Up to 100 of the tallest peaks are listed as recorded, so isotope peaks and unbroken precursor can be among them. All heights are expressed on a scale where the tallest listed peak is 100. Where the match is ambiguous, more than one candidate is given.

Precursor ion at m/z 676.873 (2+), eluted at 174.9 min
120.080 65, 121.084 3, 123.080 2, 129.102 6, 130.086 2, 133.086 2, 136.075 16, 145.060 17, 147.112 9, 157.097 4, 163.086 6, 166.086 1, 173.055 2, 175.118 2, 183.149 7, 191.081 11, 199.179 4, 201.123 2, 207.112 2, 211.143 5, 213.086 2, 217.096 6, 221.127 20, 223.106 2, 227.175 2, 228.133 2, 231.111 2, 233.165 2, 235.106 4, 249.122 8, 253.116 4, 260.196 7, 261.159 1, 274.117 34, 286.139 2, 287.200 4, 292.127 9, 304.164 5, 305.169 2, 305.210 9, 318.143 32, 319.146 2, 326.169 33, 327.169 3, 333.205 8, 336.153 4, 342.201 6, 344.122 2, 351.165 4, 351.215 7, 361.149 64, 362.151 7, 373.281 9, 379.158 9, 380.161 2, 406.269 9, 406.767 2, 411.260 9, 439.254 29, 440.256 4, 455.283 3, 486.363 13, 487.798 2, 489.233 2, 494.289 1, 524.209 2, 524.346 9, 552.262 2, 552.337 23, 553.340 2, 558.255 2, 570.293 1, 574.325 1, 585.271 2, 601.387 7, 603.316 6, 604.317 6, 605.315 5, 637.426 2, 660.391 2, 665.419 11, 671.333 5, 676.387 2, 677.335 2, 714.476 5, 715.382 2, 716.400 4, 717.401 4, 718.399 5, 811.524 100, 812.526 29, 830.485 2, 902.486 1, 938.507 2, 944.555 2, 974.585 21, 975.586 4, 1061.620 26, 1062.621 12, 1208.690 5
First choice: [+43.0058]-TFSYPLDLLLK (confidence 0.99)
PTMs: carbamylation on the N-terminus; Monoisotopic mass: 1351.7388 Da; Intensity explained: 74%; Source protein: Trafficking protein particle complex subunit 4 (TRAPPC4, Q9Y296); Observed mass: 1351.731 Da; Order not fixed by the main ion series: none
Labelled peaks:
- y7, 811.52
- Imm-F, 120.08
- b3-H2O, 361.15
- b2-H2O, 274.12
- internal PLD, 326.17
- y7+i, 812.53
- internal PLDL, 439.25
- y9, 1061.62
- internal PLDLL, 552.34
- y8, 974.59
- b1, 145.06
- Imm-Y, 136.08
- y4, 486.36
- y9+i, 1062.62
- internal PLDLLL, 665.42
- b3, 379.16
- y1, 147.11
- b2, 292.13
- y3, 373.28
- y7²⁺, 406.27
- b3-H2O+i, 362.15
- y5, 601.39
- internal PL-CO, 183.15
- y2, 260.20
- y1-H2O, 129.10
- internal LDL, 342.20
- internal FS-H2O, 217.10
- y6, 714.48
- internal PL, 211.14
- y10, 1208.69
- internal LL-CO, 199.18
- internal PLDL+i, 440.26
- internal FS, 235.11
- a3, 351.17
- y8+i, 975.59
- Imm-F+i, 121.08
- internal PLD+i, 327.17
- internal LDLL, 455.28
- internal LL, 227.18
- b4-H2O, 524.21
- internal FS-CO, 207.11
- internal PLDLL+i, 553.34
- y1-NH3, 130.09
- y8²⁺, 487.80
- y7²⁺+i, 406.77
- b3+i, 380.16
- internal YPLD, 489.23

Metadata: The sample comes from Homo sapiens. Conditions of this sample: run type: fraction series; strain: HEK293; material: cells; dose: 1 mg peptide; fraction: 01. For digestion, trypsin was used. Frag. method: HCD.